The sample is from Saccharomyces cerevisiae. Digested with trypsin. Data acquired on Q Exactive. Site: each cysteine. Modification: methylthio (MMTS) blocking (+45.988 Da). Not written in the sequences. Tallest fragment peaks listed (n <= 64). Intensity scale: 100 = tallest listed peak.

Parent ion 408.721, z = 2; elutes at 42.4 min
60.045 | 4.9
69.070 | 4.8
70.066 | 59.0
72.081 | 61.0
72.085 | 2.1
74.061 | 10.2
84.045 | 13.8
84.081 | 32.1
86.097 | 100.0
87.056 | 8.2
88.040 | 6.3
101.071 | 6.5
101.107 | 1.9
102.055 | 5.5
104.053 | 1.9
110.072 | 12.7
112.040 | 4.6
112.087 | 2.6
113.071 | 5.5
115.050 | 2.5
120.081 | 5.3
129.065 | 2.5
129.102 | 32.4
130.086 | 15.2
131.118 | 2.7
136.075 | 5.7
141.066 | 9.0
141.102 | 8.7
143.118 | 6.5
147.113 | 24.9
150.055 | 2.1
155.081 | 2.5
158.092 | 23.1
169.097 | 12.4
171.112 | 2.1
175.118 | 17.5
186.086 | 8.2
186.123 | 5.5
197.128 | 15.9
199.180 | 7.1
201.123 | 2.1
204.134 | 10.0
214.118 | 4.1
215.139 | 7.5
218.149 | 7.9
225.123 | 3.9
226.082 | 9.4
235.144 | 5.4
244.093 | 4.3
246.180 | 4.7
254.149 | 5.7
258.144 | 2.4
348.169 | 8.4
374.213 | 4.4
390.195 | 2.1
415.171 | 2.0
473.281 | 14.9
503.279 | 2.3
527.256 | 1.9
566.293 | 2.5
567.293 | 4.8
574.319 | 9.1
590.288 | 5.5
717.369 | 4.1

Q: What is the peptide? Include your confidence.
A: VNNWVGK [98%]

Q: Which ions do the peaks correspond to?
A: 72.08 is V immonium, 84.08 is K-NH3 immonium, 87.06 is N immonium, 101.11 is K immonium, 129.10 is y1-H2O, 130.09 is y1-NH3, 147.11 is y1, 186.12 is a2, 204.13 is y2, 214.12 is b2, 717.37 is y6

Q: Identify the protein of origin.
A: Protein ERP6 (ERP6, P53198), residues 111 to 117.